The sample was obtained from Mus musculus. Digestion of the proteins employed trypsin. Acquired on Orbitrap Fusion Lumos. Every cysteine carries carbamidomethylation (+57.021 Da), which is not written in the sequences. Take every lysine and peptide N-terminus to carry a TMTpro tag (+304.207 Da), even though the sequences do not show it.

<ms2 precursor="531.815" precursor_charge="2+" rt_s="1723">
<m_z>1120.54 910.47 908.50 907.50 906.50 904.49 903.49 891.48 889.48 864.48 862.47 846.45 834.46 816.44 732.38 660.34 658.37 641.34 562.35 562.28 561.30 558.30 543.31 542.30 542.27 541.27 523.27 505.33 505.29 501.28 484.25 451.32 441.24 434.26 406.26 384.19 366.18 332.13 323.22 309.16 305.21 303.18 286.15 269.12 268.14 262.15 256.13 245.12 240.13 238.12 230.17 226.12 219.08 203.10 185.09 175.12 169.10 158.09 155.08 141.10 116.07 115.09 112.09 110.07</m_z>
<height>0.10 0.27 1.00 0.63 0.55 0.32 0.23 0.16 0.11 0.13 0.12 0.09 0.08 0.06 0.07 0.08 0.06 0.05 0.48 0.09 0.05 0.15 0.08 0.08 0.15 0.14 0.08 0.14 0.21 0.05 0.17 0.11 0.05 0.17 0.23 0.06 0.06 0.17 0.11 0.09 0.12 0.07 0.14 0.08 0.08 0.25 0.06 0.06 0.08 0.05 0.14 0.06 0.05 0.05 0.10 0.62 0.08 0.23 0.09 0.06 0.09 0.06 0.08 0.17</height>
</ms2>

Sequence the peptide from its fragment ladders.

For precursor m/z 531.815 and charge 2+: neutral mass 1061.615 Da.

The y ions, taken from the C-terminus, build up from water plus a proton (19.018):
y1 175.12: +156.10 = R
y2 303.18: +128.06 = Q
y4 501.28: +198.10 = maybe P + T; order not shown
y5 558.30: +57.02 = G
From the final y ion to the full peptide (MH+): 504.32 = maybe L/I + S, or T + V, after taking off the terminal +304.21; order not shown

The b ions, taken from the N-terminus, build up from a proton (1.007):
b1 406.26: +405.25 = T with the terminal +304.21
b2 505.33: +99.07 = V
b3 562.35: +57.02 = G

Partial sequence: TVG[198.10]QR.

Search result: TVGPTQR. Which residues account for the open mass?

PT weighs 198.100, for the gap of 198.10.
Peptide mass: 1061.615 Da (calculated).

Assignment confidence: 0.98
Peak labels: y1 (175.12), y2 (303.18), y4 (501.28), y5 (558.30), b1 (406.26), b2 (505.33), b3 (562.35), y1-NH3 (158.09), y2-NH3 (286.15), y4-NH3 (484.25), y5-NH3 (541.27), int GPT-H2O (238.12), int GPT (256.13), int GPTQ (384.19), Imm-R-NH3 (112.09), whole tag (305.21)